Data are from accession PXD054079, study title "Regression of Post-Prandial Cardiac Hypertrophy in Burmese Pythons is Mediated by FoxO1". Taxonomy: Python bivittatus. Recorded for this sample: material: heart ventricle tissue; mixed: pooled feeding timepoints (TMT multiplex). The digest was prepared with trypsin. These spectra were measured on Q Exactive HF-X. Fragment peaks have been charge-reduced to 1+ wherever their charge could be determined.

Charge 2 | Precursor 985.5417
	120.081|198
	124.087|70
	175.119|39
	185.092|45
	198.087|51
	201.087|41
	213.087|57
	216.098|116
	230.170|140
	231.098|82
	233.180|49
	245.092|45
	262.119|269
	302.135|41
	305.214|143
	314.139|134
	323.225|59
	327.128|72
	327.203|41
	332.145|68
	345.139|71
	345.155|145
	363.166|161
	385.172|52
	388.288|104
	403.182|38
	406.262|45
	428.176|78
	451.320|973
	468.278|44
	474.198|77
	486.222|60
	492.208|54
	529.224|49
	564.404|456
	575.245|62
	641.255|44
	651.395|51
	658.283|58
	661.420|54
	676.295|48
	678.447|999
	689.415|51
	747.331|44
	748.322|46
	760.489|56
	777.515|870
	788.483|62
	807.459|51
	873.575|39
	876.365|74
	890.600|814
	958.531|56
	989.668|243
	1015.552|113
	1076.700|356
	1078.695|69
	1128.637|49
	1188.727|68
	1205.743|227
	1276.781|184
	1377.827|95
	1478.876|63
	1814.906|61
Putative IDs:
1) FNTETTAESVIVNLK(+304.21) (prob. 99%)
Theoretical neutral mass: 1969.0693 Da
Bonds covered: 13 of 14
Protein match: Titin (TTN, A0A9F5I8Y1)
Taxon: Python bivittatus
Residues the ladder does not order: F1-N2
Peak assignments: F immonium 120.081, int(NT-18) 198.087, int(AE) 201.087, int(TE-18) 213.087, int(NT) 216.098, int(TE) 231.098, b_2-17 245.092, b_2 262.119, int(TAE) 302.135, tag ion 305.214, int(NTE-18) 327.128, int(IVN) 327.203, int(TET) 332.145, int(NTE) 345.139, b_3-18 345.155, b_3 363.166, int(ETTA) 403.182, y_1 451.320, b_4-18 474.198, b_4 492.208, y_2 564.404, b_5-18 575.245, y_3-17 661.420, b_6-18 676.295, y_3 678.447, y_10^2 689.415, b_7-18 747.331, b_7-17 748.322, y_4-17 760.489, y_4 777.515, y_5-17 873.575, b_8-18 876.365, y_5 890.600, y_6 989.668, y_7 1076.700, y_8-17 1188.727, y_8 1205.743, y_9 1276.781, y_10 1377.827, y_11 1478.876